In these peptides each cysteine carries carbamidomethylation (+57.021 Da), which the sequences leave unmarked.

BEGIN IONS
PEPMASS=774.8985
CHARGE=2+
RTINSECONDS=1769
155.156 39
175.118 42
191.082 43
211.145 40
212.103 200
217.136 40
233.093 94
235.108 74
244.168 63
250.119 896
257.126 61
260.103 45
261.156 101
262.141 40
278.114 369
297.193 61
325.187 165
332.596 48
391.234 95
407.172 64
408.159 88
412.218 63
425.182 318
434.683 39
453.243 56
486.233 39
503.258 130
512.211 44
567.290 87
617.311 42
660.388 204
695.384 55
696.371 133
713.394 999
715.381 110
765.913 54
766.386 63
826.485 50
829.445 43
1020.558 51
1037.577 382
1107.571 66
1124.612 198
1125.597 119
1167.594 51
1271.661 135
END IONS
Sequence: NYFSPNIPLNQNK (prob. 0.99)
Modified residues: none
Formula: C70H105N19O21
Explained intensity: 78%
Neutral mass: 1547.782 Da
Order not fixed by the main ion series: N1-Y2, P5-N6, P8-L9, N10-Q11, N12-K13
Fragment matches:
211.145  internal IP
212.103  internal PN
235.108  internal FS
250.119  a2
260.103  b2-H2O
261.156  y2
278.114  b2
325.187  internal PNI
407.172  b3-H2O
408.159  b3-NH3
412.218  internal SPNI
425.182  b3
453.243  internal PLNQ
486.233  y4-NH3
503.258  y4
512.211  b4
567.290  internal PLNQN
696.371  y6-NH3
713.394  y6
766.386  prec-NH3^2+
826.485  y7
1020.558  y9-NH3
1037.577  y9
1107.571  y10-NH3
1124.612  y10
1271.661  y11

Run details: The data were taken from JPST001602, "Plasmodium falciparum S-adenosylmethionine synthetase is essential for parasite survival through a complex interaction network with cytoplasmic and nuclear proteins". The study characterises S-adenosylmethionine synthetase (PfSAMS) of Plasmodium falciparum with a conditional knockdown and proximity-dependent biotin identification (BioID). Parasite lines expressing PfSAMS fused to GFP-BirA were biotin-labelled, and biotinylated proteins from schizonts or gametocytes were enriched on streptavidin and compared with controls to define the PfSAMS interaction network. The sample: organism: Plasmodium falciparum; strain: NF54; extract: streptavidin pull-down of biotinylated proteins; method: nanoLC-MS/MS Orbitrap Exploris 480 DDA positive mode. The peptides result from digestion with trypsin. The peptide ions were fragmented by HCD.